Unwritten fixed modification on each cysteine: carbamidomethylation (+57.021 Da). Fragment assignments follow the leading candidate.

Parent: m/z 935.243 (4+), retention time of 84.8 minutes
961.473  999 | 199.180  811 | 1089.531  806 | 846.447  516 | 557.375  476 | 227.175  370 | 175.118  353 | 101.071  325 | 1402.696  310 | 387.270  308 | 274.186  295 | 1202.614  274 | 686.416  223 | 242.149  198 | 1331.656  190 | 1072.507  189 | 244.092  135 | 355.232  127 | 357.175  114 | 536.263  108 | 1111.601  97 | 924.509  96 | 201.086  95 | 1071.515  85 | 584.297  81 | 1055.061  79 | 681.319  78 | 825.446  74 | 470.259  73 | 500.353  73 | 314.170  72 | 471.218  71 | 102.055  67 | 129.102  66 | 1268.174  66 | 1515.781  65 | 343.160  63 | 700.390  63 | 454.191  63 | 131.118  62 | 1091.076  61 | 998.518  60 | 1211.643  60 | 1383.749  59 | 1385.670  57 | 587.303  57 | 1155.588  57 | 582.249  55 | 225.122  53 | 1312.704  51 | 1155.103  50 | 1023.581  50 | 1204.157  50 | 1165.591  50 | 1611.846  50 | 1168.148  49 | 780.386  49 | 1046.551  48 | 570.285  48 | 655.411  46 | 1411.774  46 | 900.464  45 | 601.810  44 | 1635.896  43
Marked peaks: 175.118 y1; 274.186 y2; 387.270 y3; 500.353 y4; 557.375 y5; 686.416 y6; 846.447 y7; 961.473 y8; 1089.531 y9; 1202.614 y10; 601.810 y10(2+); 1331.656 y11; 1402.696 y12; 1515.781 y13; 227.175 b2; 355.232 b3; 470.259 b4; 584.297 b6; 825.446 b8; 924.509 b9; 1023.581 b10; 1635.896 b15; 1055.061 b19(2+); 1111.601 b20(2+); 1168.148 b21(2+); 1268.174 b23(2+); 1071.515 y9-H2O; 1072.507 y9-NH3; 536.263 y9-H2O(2+); 1385.670 y12-NH3; 1611.846 y14-NH3; 1046.551 b19-NH3(2+); 199.180 a2; 201.086 internal AE; 242.149 internal LQ; 244.092 internal QD; 314.170 internal IAE; 343.160 internal DGGL; 357.175 internal LQD; 101.071 immonium Q; 102.055 immonium E
Suggested sequence: ILQDGGLQVVEKQNLSKEELIAELQDCEGLIVR as its M+1 isotope (good)
PTMs: only the fixed ones
Elemental formula: C161H274N44O55S
Theoretical neutral mass: 3735.9717 Da
Protein's organism: Homo sapiens
Precursor neutral mass: 3736.943 Da (M+1 peak)
Stretches of unproven order: L7-Q8, E11-L15, S16-E19

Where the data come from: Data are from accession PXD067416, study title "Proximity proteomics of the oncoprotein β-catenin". Sample: Homo sapiens. Experimental condition: strain: HEK293T; material: cells, streptavidin pull-down of biotinylated proteins; treatment: biotin; dose: 500 µM biotin; time: 3 h biotin labelling; medium: DMEM with 10% fetal bovine serum. Protease used: trypsin. MS/MS on LTQ Orbitrap Velos, fragmentation by HCD.